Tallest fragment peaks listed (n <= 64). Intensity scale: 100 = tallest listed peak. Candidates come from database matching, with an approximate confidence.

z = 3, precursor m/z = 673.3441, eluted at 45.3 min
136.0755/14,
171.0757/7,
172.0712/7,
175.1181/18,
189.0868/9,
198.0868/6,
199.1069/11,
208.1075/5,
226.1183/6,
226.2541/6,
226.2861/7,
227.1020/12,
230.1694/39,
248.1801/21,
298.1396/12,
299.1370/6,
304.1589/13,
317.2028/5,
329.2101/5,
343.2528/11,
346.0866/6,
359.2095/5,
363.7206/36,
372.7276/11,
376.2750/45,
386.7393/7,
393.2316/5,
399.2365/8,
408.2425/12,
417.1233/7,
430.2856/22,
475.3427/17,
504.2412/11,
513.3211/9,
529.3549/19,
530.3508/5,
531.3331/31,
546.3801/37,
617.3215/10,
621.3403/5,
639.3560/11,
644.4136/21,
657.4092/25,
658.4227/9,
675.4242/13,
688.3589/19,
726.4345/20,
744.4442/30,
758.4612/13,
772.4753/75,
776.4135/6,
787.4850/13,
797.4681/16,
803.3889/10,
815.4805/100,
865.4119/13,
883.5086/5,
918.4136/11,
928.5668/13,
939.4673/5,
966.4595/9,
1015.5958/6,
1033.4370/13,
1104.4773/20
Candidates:
#1 (+229.16)-SLTINGVADDDALAEER (99%)
Elemental formula: C81[13C]4H141N22[15N]O33 | Calculated monoisotopic mass: 2017.0167 Da | Error: -3.1 ppm | Protein match: DnaJ homolog subfamily B member 6 (DNAJB6, O75190) | Organism: Homo sapiens | Order taken from the database: A14-E15
Peaks accounted for: 175.1181 [y1]; 230.1694 [cleaved tag]; 304.1589 [y2]; 317.2028 [b1]; 346.0866 [internal-DDD]; 417.1233 [internal-ADDD]; 430.2856 [b2]; 504.2412 [y4]; 513.3211 [b3-H2O]; 531.3331 [b3]; 617.3215 [y5]; 644.4136 [b4]; 688.3589 [y6]; 758.4612 [b5]; 787.4850 [a6]; 797.4681 [b6-H2O]; 803.3889 [y7]; 815.4805 [b6]; 918.4136 [y8]; 1033.4370 [y9]; 1104.4773 [y10]

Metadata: In terms of species, the sample is from Homo sapiens. Experimental condition: strain: SaOS-2; material: osteosarcoma cells; tmt mix: MST4 overexpression and empty vector control, three replicates each. enzyme=trypsin. Note that the data were acquired on Orbitrap Fusion with HCD fragmentation.